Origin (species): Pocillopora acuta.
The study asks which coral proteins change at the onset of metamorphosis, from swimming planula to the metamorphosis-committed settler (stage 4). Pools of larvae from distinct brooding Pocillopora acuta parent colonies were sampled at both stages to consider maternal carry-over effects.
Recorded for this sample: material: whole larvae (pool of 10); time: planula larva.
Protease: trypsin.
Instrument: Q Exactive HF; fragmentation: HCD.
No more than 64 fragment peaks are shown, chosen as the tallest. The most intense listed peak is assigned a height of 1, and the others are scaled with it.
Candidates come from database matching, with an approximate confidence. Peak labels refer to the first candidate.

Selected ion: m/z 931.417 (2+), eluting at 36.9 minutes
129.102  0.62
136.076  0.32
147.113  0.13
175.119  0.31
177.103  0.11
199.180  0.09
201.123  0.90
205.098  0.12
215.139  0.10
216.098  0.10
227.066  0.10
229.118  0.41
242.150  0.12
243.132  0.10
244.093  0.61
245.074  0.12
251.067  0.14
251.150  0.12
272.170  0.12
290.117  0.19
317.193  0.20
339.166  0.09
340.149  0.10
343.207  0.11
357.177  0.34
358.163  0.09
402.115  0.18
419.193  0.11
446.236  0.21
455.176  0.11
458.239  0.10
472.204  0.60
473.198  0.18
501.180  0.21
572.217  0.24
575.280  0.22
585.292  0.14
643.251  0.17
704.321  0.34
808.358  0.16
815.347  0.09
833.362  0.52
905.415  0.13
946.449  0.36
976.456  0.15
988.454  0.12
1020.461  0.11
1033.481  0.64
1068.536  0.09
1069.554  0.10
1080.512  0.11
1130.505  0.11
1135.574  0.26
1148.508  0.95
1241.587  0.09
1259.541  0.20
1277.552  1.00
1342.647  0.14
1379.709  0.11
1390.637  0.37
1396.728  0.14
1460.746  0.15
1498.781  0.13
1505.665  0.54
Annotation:
175.119,y_1 +R
317.193,y_3 +AA
446.236,y_4 +E
575.280,y_5 +E
704.321,y_6 +E
833.362,y_7 +E
946.449,y_8 +L
1033.481,y_9 +S
1148.508,y_10 +D
1277.552,y_11 +E
1390.637,y_12 +L
1505.665,y_13 +D
229.118,b_2 +DI
357.177,b_3 +Q
472.204,b_4 +D
585.292,b_5 +L
815.347,y_7-H2O
1130.505,y_10-H2O
1259.541,y_11-H2O
808.358,y_14-H2O++
339.166,b_3-H2O
340.149,b_3-NH3
455.176,b_4-NH3
201.123,a_2
215.139,internal LE-CO
216.098,internal QD-CO
242.150,internal IQ
243.132,internal LE
244.093,internal QD
358.163,internal DLE
Shortlist:
- DIQDLEDSLEEEEAAR (confidence 0.99)
Share of listed intensity explained: 65% | Backbone bonds with an ion: 13 of 15 | Residues whose order the peaks leave open: D1-I2